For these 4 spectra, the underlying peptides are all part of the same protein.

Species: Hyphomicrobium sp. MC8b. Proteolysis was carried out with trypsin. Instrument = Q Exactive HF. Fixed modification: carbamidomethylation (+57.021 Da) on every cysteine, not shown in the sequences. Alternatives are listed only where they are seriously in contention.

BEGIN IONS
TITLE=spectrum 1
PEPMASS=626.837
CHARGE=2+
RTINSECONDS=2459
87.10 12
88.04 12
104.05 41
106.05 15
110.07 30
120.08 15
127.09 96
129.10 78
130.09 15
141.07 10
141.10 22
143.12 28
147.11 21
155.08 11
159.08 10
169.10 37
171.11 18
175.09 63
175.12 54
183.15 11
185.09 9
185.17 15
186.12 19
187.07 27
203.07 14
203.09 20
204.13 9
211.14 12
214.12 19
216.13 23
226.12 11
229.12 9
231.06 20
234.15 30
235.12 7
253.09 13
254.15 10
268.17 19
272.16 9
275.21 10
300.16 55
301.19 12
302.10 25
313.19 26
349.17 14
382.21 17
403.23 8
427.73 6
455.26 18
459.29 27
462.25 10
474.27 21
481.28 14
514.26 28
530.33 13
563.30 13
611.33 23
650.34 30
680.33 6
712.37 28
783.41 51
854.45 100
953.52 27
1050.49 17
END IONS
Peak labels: 175.12: y1 +R, 403.23: y3 +LD, 474.27: y4 +A, 611.33: y5 +H, 712.37: y6 +T, 783.41: y7 +A, 854.45: y8 +A, 427.73: y8(2+), 953.52: y9 +V, 187.07: b2 +AD, 300.16: b3 +L, 159.08: a2, 272.16: a3, 88.04: D immonium, 110.07: H immonium
Likeliest peptide: ADLVAATHALDR - secure, 99%

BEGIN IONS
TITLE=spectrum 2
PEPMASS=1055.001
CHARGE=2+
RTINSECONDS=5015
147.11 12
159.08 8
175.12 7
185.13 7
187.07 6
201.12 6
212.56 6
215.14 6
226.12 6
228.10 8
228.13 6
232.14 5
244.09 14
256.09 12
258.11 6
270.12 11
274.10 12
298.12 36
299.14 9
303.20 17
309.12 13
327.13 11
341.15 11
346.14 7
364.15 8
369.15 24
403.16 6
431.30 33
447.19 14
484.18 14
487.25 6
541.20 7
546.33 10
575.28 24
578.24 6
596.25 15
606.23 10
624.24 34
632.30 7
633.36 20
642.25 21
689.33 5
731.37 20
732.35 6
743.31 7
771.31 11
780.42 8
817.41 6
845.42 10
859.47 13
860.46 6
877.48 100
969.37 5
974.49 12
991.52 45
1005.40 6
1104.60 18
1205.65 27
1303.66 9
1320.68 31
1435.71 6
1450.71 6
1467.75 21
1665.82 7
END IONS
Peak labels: 147.11: y1 +K, 303.20: y3 +GV, 431.30: y4 +K, 546.33: y5 +D, 633.36: y6 +S, 780.42: y7 +F, 877.48: y8 +P, 991.52: y9 +N, 1104.60: y10 +L, 1205.65: y11 +T, 1320.68: y12 +D, 1467.75: y13 +F, 298.12: b2 +(-17.03)-QW, 369.15: b3 +A, 484.18: b4 +D, 541.20: b5 +G, 642.25: b6 +T, 1005.40: b9 +FDT, 859.47: y8-18, 860.46: y8-17, 974.49: y9-17, 1303.66: y12-17, 1450.71: y13-17, 624.24: b6-18, 771.31: b7-18, 270.12: a2, 159.08: int. GT, 187.07: int. AD, 215.14: int. TL, 228.13: int. LN, 244.09: int. ADG, 256.09: int. DGT-18, 274.10: int. DGT, 346.14: int. TFD-18, 364.15: int. TFD, 447.19: int. PFSD, 575.28: int. PFSDK, 632.30: int. PFSDKG
Likeliest peptide: (-17.03)-QWADGTFDTLNPFSDKGVK - secure, 99%

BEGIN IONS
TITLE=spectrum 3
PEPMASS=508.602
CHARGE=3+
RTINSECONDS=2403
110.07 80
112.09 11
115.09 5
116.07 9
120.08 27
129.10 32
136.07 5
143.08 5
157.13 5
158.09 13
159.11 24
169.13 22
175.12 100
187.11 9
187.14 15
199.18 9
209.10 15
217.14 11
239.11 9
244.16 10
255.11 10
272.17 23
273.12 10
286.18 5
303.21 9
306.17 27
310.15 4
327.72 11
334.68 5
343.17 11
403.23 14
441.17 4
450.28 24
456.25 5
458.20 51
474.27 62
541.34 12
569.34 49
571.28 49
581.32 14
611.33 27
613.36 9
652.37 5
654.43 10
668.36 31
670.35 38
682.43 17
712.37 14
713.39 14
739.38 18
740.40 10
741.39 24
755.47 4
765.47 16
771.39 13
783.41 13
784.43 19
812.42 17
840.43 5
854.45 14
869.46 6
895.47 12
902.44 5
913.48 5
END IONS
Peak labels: 175.12: y1 +R, 403.23: y3 +LD, 474.27: y4 +A, 611.33: y5 +H, 306.17: y5(2+), 712.37: y6 +T, 783.41: y7 +A, 854.45: y8 +A, 343.17: b3 +DRA, 458.20: b4 +D, 571.28: b5 +L, 670.35: b6 +V, 741.39: b7 +A, 812.42: b8 +A, 913.48: b9 +T, 158.09: y1-17, 273.12: y2-17, 456.25: y4-18, 255.11: b2-17, 441.17: b4-17, 895.47: b9-18, 713.39: a7, 784.43: a8, 115.09: int. AA-28, 143.08: int. AA, 209.10: int. HA, 239.11: int. TH, 310.15: int. ATH, 110.07: H immonium, 112.09: R-17 immonium
Likeliest peptide: DRADLVAATHALDR - secure, 99%
Likely also present: IIRGELTASMFKR/3 at m/z 507.96, with 303.21: y2, 450.28: y3, 569.34: b5, 581.32: y4, 668.36: y5, 682.43: b6

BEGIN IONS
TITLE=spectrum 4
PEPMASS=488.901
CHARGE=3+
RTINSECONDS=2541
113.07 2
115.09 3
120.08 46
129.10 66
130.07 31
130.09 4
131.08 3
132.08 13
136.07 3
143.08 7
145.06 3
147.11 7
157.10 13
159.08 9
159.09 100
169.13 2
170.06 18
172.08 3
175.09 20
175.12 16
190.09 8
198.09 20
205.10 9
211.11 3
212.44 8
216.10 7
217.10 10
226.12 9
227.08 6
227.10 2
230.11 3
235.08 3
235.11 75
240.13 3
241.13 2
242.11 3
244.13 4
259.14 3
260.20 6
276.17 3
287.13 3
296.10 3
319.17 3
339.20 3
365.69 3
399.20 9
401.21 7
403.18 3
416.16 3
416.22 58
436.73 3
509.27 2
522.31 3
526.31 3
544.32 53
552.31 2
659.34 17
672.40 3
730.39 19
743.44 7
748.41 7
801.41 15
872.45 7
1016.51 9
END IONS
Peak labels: 175.12: y1 +R, 319.17: y3 +GS, 416.22: y4 +P, 544.32: y5 +K, 659.34: y6 +D, 730.39: y7 +A, 365.69: y7(2+), 801.41: y8 +A, 401.21: y8(2+), 872.45: y9 +A, 436.73: y9(2+), 1016.51: y11 +GS, 399.20: y4-17, 526.31: y5-18, 235.11: a2, 115.09: int. AA-28, 131.08: int. SA-28, 143.08: int. AA, 145.06: int. GS, 159.08: int. SA, 198.09: int. GSA-18, 216.10: int. GSA, 230.11: int. SAA, 242.11: int. PGS, 244.13: int. DK, 287.13: int. GSAA, 120.08: F immonium, 159.09: W immonium
Likeliest peptide: DFWGSAAADKPGSR - secure, 99%

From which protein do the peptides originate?
Family 5 extracellular solute-binding protein (HYPDE_37418, N0BGA0, Hyphomicrobium denitrificans).

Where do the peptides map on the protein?
QWADGTFDTLNPFSDKGVK (66-84), DFWGSAAADKPGSR (539-552), DRADLVAATHALDR (574-587), ADLVAATHALDR (576-587).

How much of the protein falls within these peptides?
47 of 645 residues (7%).